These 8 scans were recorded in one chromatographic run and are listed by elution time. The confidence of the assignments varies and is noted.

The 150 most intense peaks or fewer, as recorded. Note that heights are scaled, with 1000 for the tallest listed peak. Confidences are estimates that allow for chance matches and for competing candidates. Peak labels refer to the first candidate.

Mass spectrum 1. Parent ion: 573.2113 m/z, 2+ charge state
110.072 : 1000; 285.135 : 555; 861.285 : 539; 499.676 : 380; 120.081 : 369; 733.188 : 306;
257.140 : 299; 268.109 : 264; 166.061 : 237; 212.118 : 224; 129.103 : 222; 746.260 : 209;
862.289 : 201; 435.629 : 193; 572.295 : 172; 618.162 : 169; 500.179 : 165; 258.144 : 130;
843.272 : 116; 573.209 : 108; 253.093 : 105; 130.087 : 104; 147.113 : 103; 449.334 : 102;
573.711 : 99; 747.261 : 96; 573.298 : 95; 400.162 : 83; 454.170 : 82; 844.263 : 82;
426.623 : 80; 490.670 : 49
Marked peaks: y1 +K 147.113, y5 746.260, y6 +D 861.285, y7++ +H 499.676, b2 +FH 285.135, b3 +D 400.162, y1-H2O 129.103, y1-NH3 130.087, y6-H2O 843.272, y6-NH3 844.263, y7-H2O++ 490.670, a2 257.140, p++ 573.209, int. HD 253.093, immonium H 110.072, immonium F 120.081, a2 isotope 258.144, y7++ isotope 500.179, p++ isotope 573.711, y5 isotope 747.261, y6 isotope 862.289
Best candidate: FHDC[Carbamidomethyl]C[Carbamidomethyl]QEK + a sodium ion in place of a proton (+21.982 Da) (site open)
Posterior probability: 90%

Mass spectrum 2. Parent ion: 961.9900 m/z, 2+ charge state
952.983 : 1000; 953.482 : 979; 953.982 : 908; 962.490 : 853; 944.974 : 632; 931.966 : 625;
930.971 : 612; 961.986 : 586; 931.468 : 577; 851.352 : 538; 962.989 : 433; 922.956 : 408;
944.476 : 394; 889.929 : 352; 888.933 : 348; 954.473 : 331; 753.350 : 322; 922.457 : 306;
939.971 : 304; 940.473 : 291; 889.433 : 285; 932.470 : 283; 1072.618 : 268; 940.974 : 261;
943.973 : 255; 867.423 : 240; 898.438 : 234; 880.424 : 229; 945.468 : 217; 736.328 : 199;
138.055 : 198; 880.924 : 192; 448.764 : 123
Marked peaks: y9 1072.618, b7 736.328, b8 +D 851.352, b16++ 888.933, b16-NH3++ 880.424, p-H2O++ 952.983, p++ 961.986, b16-NH3++ isotope 880.924, b16++ isotope 889.433, b16++ 2nd isotope 889.929, p-H2O++ isotope 953.482, p-H2O++ 2nd isotope 953.982, p++ isotope 962.490, p++ 2nd isotope 962.989
Best candidate: VNDAVTNDRVQTTRPSK with a sodium ion in place of a proton (+21.982 Da); the site is not settled
Posterior probability: 40%

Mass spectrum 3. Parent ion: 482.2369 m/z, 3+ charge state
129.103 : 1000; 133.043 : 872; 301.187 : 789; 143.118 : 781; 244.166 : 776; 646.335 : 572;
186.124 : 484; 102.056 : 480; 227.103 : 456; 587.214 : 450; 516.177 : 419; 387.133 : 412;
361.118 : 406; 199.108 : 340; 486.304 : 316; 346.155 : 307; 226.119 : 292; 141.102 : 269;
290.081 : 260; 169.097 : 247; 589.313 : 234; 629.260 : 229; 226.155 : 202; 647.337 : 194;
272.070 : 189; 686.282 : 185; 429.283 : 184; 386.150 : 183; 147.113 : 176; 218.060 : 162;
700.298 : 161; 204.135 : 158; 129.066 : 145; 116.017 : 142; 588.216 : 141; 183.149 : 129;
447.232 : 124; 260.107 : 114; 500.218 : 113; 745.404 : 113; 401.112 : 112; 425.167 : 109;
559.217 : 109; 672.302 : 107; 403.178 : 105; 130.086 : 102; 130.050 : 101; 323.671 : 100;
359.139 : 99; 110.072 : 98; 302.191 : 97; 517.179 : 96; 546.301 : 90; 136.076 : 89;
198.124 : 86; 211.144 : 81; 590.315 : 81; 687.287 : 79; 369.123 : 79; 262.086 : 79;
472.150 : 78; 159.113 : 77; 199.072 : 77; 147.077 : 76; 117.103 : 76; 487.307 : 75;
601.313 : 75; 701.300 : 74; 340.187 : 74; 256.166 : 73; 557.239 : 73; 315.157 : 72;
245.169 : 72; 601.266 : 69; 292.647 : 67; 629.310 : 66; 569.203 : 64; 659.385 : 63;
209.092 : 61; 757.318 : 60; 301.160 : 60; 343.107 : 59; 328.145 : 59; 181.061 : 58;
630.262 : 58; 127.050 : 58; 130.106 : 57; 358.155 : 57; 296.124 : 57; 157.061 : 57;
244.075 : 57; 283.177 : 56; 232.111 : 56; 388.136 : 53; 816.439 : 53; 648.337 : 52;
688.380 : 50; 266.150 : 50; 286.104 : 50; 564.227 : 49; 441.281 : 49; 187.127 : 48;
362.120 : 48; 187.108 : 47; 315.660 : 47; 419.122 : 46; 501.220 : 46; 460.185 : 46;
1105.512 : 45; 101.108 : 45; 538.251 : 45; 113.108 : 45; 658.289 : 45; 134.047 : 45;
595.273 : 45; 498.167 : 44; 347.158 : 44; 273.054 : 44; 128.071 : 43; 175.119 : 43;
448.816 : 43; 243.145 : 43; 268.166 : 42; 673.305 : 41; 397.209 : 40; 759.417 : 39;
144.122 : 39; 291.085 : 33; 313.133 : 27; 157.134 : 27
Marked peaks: y1 +K 147.113, y2 +P 244.166, y3 +K[Carbamidomethyl] 429.283, y4 +G 486.304, y5 +C[Carbamidomethyl] 646.335, y5++ 323.671, y6 +V 745.404, y7 +A 816.439, y9 +C[Carbamidomethyl]E 1105.512, b2 +LP 211.144, b3 +E 340.187, b4 +C[Carbamidomethyl] 500.218, b5 +E 629.260, b6 +A 700.298, b10++ 601.266, y1-H2O 129.103, y1-NH3 130.086, y2-H2O 226.155, y5-NH3 629.310, y5-NH3++ 315.157, a2 183.149, a6 672.302, int. C[Carbamidomethyl]EA-H2O 343.107, int. C[Carbamidomethyl]EA 361.118, int. PEC[Carbamidomethyl]-H2O 369.123, int. PEC[Carbamidomethyl] 387.133, int. EC[Carbamidomethyl]E-H2O 401.112, int. C[Carbamidomethyl]GK[Carbamidomethyl] 403.178, int. EC[Carbamidomethyl]E 419.122, int. C[Carbamidomethyl]EAV 460.185, int. PEC[Carbamidomethyl]E 516.177, int. PEC[Carbamidomethyl]EA 587.214, int. PEC[Carbamidomethyl]EAV 686.282, immonium K 101.108, immonium E 102.056, immonium C(cam) 133.043, y1-H2O isotope 130.106, immonium C(cam) isotope 134.047, y2 isotope 245.169, y5-NH3++ isotope 315.660, int. C[Carbamidomethyl]EA isotope 362.120, int. PEC[Carbamidomethyl] isotope 388.136, y4 isotope 487.307, b4 isotope 501.220, int. PEC[Carbamidomethyl]E isotope 517.179, int. PEC[Carbamidomethyl]EA isotope 588.216, b5 isotope 630.262, y5 isotope 647.337, y5 2nd isotope 648.337, a6 isotope 673.305, int. PEC[Carbamidomethyl]EAV isotope 687.287, b6 isotope 701.300
Best candidate: LPEC[Carbamidomethyl]EAVC[Carbamidomethyl]GK[Carbamidomethyl]PK
Posterior probability: 85%
Other contenders: LPEC[Carbamidomethyl]EAVC[Carbamidomethyl]GKPK[Carbamidomethyl] - 5%
The fragments leave the site open.

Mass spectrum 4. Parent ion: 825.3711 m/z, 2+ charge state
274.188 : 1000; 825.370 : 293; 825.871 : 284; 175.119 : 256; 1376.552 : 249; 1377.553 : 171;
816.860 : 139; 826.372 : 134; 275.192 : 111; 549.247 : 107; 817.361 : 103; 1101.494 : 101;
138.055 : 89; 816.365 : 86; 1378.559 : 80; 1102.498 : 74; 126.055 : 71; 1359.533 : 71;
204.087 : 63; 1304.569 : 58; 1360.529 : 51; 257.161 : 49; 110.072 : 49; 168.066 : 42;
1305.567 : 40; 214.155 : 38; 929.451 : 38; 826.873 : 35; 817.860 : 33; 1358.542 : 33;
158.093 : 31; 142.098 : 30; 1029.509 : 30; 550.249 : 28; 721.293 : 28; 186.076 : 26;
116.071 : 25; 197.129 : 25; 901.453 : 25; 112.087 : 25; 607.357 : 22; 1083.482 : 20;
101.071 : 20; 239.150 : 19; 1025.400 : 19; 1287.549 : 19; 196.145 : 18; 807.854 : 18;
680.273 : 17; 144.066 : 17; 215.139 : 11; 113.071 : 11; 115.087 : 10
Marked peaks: y1 +R 175.119, y2 +V 274.188, y4 +C[Carbamidomethyl]D 549.247, y6 +GD 721.293, b8 929.451, b10 +GD 1101.494, b12 +C[Carbamidomethyl]D 1376.552, y1-NH3 158.093, y2-NH3 257.161, y9-NH3 1025.400, b10-H2O 1083.482, b12-H2O 1358.542, b12-NH3 1359.533, b12-NH3++ 680.273, a1 101.071, a2 214.155, a8 901.453, p-H2O++ 816.365, p-NH3++ 816.860, p++ 825.370, int. LT-H2O 197.129, int. LT 215.139, immonium H 110.072, immonium R-NH3 112.087, y2 isotope 275.192, y4 isotope 550.249, p-NH3++ isotope 817.361, p-NH3++ 2nd isotope 817.860, p++ isotope 825.871, p++ 2nd isotope 826.372, p++ 3rd isotope 826.873, b10 isotope 1102.498, b12-NH3 isotope 1360.529, b12 isotope 1377.553, b12 2nd isotope 1378.559
Best candidate: QLTQHAVEGDC[Carbamidomethyl]DVR plus a sodium ion in place of a proton (+21.982 Da), site not determined
Posterior probability: 40%

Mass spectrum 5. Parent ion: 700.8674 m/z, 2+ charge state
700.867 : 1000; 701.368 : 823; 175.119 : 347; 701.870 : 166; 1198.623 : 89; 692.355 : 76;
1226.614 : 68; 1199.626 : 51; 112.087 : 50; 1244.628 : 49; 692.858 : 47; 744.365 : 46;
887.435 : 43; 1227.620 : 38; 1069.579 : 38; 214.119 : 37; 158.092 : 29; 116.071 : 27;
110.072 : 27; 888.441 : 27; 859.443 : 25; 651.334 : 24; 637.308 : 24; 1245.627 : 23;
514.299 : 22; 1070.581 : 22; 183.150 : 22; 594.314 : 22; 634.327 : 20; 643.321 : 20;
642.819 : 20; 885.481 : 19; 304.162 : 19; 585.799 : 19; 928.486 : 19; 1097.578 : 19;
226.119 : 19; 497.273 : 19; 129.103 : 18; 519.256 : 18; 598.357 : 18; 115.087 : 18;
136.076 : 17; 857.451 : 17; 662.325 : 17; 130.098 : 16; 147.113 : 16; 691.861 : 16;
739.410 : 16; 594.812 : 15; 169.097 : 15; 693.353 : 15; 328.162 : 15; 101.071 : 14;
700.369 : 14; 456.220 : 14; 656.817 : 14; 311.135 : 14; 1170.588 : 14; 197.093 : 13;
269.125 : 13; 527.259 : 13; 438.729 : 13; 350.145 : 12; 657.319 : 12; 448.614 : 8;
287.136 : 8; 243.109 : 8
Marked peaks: none made
Best candidate: no peptide assigned

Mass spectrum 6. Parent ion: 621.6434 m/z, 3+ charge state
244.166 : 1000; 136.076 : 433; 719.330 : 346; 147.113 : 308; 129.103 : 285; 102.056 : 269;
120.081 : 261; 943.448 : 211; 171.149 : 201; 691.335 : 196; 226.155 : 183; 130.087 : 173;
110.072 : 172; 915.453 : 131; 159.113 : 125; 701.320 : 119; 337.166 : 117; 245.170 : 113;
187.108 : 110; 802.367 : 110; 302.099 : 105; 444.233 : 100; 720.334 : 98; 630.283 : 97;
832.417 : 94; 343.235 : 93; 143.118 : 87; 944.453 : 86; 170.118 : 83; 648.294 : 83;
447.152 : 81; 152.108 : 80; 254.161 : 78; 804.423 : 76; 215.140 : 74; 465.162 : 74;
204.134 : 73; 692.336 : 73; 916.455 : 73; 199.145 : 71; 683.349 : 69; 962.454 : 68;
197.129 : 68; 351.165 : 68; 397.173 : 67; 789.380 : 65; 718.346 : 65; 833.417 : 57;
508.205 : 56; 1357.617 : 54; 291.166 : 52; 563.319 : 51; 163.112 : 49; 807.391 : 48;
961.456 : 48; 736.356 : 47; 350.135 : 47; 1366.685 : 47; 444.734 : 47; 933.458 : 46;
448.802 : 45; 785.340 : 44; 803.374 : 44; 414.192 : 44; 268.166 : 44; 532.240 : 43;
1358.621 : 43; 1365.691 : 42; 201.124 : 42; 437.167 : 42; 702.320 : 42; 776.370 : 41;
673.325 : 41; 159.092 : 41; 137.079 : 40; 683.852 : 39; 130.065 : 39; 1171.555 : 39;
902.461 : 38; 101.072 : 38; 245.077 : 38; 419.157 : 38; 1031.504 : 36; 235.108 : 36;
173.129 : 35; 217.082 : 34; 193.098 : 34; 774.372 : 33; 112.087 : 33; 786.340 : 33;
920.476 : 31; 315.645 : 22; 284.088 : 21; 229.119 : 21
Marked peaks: y1 +K 147.113, y2 +P 244.166, y3 +V 343.235, y5 +GY 563.319, y7 +DE 807.391, y8 +L 920.476, y9 +E[Dehydrated] 1031.504, b2 +RP 254.161, b3 +C[Carbamidomethyl] 414.192, b5 +FS 648.294, b6 +A 719.330, b7 +L 832.417, b8 +E[Dehydrated] 943.448, b10 +LD 1171.555, b12 +EG 1357.617, y1-H2O 129.103, y1-NH3 130.087, y2-H2O 226.155, y7-H2O 789.380, y8-H2O 902.461, b5-H2O 630.283, b5-H2O++ 315.645, b6-H2O 701.320, b6-H2O++ 351.165, a6 691.335, a7 804.423, a8 915.453, int. VP 197.129, int. LD-CO 201.124, int. DE-CO 217.082, int. LD 229.119, int. FS 235.108, int. DE 245.077, int. DEG-H2O 284.088, int. DEG 302.099, int. EGY 350.135, int. DEGY 465.162, immonium E 102.056, immonium R-NH3 112.087, immonium F 120.081, immonium Y 136.076, immonium Y isotope 137.079, y2 isotope 245.170, a6 isotope 692.336, b6-H2O isotope 702.320, b6 isotope 720.334, b7 isotope 833.417, a8 isotope 916.455, b8 isotope 944.453, b12 isotope 1358.621
Best candidate: RPC[Carbamidomethyl]FSALE[Dehydrated]LDEGYVPK
Posterior probability: 75%
Other contenders: RPC[Carbamidomethyl]FSALELD[Dehydrated]EGYVPK - 10%
The fragments leave the site open.

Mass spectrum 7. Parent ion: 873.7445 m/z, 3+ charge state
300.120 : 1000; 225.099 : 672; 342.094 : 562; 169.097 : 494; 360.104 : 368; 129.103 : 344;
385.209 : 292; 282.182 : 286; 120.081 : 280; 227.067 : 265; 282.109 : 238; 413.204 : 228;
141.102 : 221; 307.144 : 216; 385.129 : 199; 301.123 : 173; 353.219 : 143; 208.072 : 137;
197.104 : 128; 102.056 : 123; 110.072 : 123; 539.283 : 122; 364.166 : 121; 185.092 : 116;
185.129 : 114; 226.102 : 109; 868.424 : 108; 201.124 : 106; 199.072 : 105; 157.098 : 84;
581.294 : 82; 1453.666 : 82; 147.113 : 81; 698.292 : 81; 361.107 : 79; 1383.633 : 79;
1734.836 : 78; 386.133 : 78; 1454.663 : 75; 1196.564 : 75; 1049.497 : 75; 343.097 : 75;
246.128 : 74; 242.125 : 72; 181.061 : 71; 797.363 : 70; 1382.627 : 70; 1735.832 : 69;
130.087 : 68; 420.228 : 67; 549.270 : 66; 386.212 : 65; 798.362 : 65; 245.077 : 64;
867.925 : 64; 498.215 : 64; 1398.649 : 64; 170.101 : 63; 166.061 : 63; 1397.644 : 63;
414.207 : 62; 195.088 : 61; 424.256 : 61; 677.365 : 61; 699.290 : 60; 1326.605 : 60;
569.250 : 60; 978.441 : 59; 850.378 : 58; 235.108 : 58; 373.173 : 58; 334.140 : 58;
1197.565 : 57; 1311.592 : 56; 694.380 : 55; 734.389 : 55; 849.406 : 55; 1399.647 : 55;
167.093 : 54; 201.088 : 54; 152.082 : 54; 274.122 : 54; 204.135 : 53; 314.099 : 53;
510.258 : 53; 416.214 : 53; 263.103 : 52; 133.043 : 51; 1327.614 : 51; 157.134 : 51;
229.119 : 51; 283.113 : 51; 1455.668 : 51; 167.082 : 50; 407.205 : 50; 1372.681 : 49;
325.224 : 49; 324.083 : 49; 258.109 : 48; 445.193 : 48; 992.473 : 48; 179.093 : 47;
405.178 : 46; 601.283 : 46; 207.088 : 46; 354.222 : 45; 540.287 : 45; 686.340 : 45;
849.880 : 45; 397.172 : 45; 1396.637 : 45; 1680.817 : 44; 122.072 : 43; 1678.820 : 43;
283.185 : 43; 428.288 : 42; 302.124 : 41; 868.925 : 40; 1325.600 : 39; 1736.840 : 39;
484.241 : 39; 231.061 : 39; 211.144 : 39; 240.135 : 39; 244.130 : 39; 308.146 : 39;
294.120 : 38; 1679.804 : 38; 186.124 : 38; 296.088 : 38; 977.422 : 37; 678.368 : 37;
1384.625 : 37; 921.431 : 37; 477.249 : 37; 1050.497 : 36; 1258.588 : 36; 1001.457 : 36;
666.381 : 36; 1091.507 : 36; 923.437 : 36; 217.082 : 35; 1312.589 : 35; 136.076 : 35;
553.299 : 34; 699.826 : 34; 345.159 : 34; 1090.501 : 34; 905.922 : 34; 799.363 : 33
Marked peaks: y1 +K 147.113, y2 +C[Carbamidomethyl] 307.144, y3 +I 420.228, y4 +E 549.270, y5 +K[Carbamidomethyl] 734.389, y8 +AED 1049.497, y9 +F 1196.564, y10 +D 1311.592, y11 +A 1382.627, y12 +A 1453.666, y15 +PAL 1734.836, y15++ 867.925, b2 +ED 245.077, b3 +D 360.104, y1-H2O 129.103, y1-NH3 130.087, b2-H2O 227.067, b3-H2O 342.094, a1 102.056, a2 217.082, int. AAD 258.109, int. PSD-H2O 282.109, int. LPA 282.182, int. PSD 300.120, int. ADF 334.140, int. PALA 353.219, int. AADF 405.178, int. DLPS 413.204, int. PALAA 424.256, int. PSDLP 510.258, int. PALAAD 539.283, int. PSDLPA 581.294, immonium F 120.081, immonium C(cam) 133.043, int. PSD-H2O isotope 283.113, int. LPA isotope 283.185, int. PSD isotope 301.123, int. PSD 2nd isotope 302.124, y2 isotope 308.146, b3-H2O isotope 343.097, int. PALA isotope 354.222, b3 isotope 361.107, int. DLPS isotope 414.207, int. PALAAD isotope 540.287, y15++ isotope 868.424, y15++ 2nd isotope 868.925, y8 isotope 1050.497, y9 isotope 1197.565, y10 isotope 1312.589, y11 isotope 1383.633, y12 isotope 1454.663, y12 2nd isotope 1455.668, y15 isotope 1735.832, y15 2nd isotope 1736.840
Best candidate: EDDLPSDLPALAADFAEDK[Carbamidomethyl]EIC[Carbamidomethyl]K
Posterior probability: 40%
Other contenders: EDDLPSDLPALAADFAED[Carbamidomethyl]KEIC[Carbamidomethyl]K - 25%
The fragments leave the site open.

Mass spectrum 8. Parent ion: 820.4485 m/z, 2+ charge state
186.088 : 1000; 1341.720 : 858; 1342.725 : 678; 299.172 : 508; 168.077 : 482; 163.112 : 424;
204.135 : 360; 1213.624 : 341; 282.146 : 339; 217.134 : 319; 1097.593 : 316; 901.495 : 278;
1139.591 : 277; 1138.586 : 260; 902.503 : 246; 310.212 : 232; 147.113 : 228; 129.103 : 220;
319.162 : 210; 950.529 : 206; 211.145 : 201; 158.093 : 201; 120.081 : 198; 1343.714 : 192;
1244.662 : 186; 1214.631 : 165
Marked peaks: y1 +K 147.113, y2 +G 204.135, y9 950.529, y10 +F 1097.593, y11 +F 1244.662, y12 +P 1341.720, b2 +QG 186.088, b3 +I 299.172, y1-H2O 129.103, b2-H2O 168.077, b3-NH3 282.146, a2 158.093, int. IP 211.145, immonium F 120.081, y12 isotope 1342.725
Best candidate: QGIPFFGQVLLVDGK plus a sodium ion in place of a proton (+21.982 Da), site not determined
Posterior probability: 90%

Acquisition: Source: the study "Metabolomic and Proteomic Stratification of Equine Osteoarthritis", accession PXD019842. The origin of the sample is Equus caballus. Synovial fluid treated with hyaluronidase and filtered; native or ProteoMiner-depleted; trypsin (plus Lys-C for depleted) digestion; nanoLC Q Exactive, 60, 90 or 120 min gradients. Proteolysis: trypsin. MS used: Q Exactive.